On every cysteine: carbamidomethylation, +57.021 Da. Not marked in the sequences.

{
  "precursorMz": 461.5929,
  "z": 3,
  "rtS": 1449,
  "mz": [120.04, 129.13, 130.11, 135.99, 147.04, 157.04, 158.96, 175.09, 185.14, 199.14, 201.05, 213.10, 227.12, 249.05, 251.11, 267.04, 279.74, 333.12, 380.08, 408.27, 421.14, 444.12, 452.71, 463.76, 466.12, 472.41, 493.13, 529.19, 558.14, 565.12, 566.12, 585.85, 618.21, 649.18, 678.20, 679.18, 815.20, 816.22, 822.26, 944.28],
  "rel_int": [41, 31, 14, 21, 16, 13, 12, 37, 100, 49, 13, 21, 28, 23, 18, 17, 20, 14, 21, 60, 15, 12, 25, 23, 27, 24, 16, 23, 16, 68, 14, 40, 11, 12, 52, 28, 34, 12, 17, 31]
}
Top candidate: VILLEHIVMCR
Conf.: secure, 99%
Modifications: only the fixed ones
Elemental formula: C61H107N17O15S2
Precursor error: -0.4 ppm
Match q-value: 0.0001
Taxon: Drosophila melanogaster
Neutral mass: 1381.757 Da
Residues whose order the peaks leave open: V1-I2, M9-C10
Assignments: 157.04 -> y1-H2O | 175.09 -> y1 | 185.14 -> a2 | 213.10 -> b2 | 408.27 -> y6 2+ | 421.14 -> b4-H2O | 463.76 -> y7-H2O 2+ | 466.12 -> y3 | 472.41 -> y7 2+ | 529.19 -> y8 2+ | 565.12 -> y4 | 566.12 -> y4 iso1 | 585.85 -> y9 2+ | 678.20 -> y5 | 679.18 -> y5 iso1 | 815.20 -> y6 | 816.22 -> y6 iso1 | 944.28 -> y7

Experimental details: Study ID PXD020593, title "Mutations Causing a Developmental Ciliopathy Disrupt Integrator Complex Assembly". Species in the dataset: Drosophila melanogaster and Homo sapiens. Enzyme used for proteolysis: trypsin. The peptides were measured on Orbitrap Fusion. MS2 resolution: low (0.5 m/z tolerance).